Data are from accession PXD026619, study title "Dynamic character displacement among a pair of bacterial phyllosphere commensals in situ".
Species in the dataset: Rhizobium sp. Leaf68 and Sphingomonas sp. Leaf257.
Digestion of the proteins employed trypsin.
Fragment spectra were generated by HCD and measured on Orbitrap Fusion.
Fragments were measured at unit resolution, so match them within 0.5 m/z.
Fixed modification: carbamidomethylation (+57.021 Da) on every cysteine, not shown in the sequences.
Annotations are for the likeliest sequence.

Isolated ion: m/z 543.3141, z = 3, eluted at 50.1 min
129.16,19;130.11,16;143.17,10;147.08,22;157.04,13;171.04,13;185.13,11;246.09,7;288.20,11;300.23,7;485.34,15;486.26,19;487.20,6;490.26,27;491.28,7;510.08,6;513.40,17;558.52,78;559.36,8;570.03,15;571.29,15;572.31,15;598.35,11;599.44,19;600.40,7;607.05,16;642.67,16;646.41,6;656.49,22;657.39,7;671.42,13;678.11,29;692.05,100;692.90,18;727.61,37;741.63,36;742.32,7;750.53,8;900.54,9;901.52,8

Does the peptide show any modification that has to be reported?
No modifications to list.

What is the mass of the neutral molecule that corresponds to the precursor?
The calculation (m/z − 1.00728) × 3 returns 1626.920 Da.

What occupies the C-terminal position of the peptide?
Lysine (K)

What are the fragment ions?
129.16 = a1 or y1-H2O | 147.08 = y1 | 246.09 = y2 | 300.23 = y3-NH3 | 490.26 = b4 | 491.28 = b4 isotope | 513.40 = y5 | 558.52 = b10^2+ | 570.03 = y11^2+ | 571.29 = b5-H2O | 572.31 = b5-NH3 | 607.05 = b11^2+ | 646.41 = b6 | 656.49 = b12^2+ | 692.05 = b13^2+ | 727.61 = y14-H2O^2+ | 741.63 = b14^2+

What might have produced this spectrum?
RFADVGVVRDPVAVK 0.99

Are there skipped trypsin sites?
Uncut after R1 and R9; total 2.

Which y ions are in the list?
y1, y2, y5 and y11.

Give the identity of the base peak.
For m/z 692.05, the assignment is b13^2+: the first 13 residues (RFADVGVVRDPVA), charge 2+.